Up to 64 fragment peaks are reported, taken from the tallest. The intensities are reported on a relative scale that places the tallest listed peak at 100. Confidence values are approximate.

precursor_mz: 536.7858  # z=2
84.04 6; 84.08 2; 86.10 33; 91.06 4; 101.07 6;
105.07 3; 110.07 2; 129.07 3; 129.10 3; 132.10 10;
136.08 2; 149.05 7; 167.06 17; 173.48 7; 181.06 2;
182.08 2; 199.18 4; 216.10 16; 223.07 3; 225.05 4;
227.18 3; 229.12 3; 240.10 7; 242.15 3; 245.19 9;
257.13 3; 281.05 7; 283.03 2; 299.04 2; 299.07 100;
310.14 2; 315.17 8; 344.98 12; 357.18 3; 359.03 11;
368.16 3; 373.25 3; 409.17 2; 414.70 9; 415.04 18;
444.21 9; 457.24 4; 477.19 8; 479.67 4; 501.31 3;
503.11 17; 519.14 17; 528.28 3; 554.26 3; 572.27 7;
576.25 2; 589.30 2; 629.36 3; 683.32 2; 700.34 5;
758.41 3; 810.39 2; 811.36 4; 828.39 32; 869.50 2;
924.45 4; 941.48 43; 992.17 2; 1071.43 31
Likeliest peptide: SQVEQQQLI
Match confidence: high, 99%
Modified residues: none | Chemical formula: C45H77N13O17 | Precursor mass error: +0.9 ppm | Cleavages seen: 7 of 8 | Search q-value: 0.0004 | Protein match: ATPase family AAA domain-containing protein 2 (ATAD2, Q6PL18) | Measured neutral mass: 1071.557 Da | Order not fixed by the main ion series: S1-Q2
Interpreted peaks:
941.48  b8
86.10  imm L/I
828.39  b7
216.10  b2
132.10  y1
444.21  b4
245.19  y2
315.17  b3
572.27  b5
84.04  imm E-H2O
101.07  imm Q
700.34  b6
811.36  b7-NH3
924.45  b8-NH3
629.36  y5
357.18  QVE internal
373.25  y3
528.28  p-NH3 2+
227.18  y2-H2O
501.31  y4
758.41  y6
554.26  b5-H2O
810.39  b7-H2O

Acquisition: The origin of the sample is Homo sapiens. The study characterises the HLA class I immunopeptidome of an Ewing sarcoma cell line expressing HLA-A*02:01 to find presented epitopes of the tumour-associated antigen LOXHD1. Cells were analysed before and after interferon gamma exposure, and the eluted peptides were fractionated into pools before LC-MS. Recorded for this sample: run type: fraction series; strain: SK-N-MC expressing HLA-A*02:01; material: cells; health: Ewing sarcoma; treatment: untreated; extract: HLA class I peptides (bb7.2 immunoprecipitation); fraction: 5. There was no protease digestion in this experiment. The mass spectrometer was Orbitrap Fusion.